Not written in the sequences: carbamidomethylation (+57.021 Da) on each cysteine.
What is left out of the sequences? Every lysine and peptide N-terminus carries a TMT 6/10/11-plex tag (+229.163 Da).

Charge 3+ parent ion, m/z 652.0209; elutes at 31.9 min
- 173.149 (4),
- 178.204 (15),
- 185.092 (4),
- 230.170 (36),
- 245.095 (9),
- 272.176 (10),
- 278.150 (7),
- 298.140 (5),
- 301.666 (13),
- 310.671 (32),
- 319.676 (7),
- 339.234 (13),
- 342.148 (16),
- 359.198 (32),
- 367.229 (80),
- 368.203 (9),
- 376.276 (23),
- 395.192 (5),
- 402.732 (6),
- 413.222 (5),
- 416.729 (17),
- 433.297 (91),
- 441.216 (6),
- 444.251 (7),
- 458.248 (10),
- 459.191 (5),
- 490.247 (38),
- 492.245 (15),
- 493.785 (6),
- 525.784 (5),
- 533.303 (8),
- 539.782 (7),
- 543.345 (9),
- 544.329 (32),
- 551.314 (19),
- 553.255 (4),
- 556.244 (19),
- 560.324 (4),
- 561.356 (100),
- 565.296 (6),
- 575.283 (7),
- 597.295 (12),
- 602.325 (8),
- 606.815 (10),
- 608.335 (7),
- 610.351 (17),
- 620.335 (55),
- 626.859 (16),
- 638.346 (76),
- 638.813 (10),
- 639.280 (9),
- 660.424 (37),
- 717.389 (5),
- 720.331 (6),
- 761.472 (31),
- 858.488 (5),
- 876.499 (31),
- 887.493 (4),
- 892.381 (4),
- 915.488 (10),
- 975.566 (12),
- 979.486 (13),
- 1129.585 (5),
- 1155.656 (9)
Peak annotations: y_1 at 376.276; y_2 at 433.297; y_3 at 561.356; y_4 at 660.424; y_5 at 761.472; y_6 at 876.499; y_7 at 975.566; b_1 at 367.229; b_3 at 551.314; b_4 at 638.346; b_4(2+) at 319.676; b_5(2+) at 368.203; b_6(2+) at 416.729; b_7 at 979.486; b_7(2+) at 490.247; b_8(2+) at 539.782; b_9(2+) at 597.295; y_3-18 at 543.345; y_3-17 at 544.329; y_6-18 at 858.488; y_9-64 at 1155.656; b_3-18 at 533.303; b_4-18 at 620.335; b_4-18(2+) at 310.671; b_5-18 at 717.389; b_5-18(2+) at 359.198; b_7-64 at 915.488; b_9-64 at 1129.585; b_10-18(2+) at 638.813; a_1 at 339.234; a_4 at 610.351; internal PS at 185.092; internal PM(+15.99) at 245.095; internal PPM(+15.99) at 342.148; internal PPM(+15.99)V at 441.216; internal PM(+15.99)VD at 459.191; internal PPM(+15.99)VD at 556.244; whole tag at 230.170
Plausible peptides:
#1 HPSSPPM(+15.99)VDTVQGK (secure, 99%)
Modified residues: oxidation on M7 | Molecular formula: C79[13C]8H142N20[15N]2O26S | Mass error: +0.7 ppm | Matched intensity: 82% | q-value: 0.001 | Precursor neutral mass: 1953.041 Da | Residues the ladder does not order: P2-S3

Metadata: Source species: Mus musculus. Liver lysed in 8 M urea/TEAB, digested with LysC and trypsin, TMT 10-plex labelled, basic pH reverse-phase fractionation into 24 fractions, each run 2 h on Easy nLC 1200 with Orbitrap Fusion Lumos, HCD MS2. The proteins underwent trypsin digestion. Which instrument and fragmentation? Orbitrap Fusion Lumos and HCD.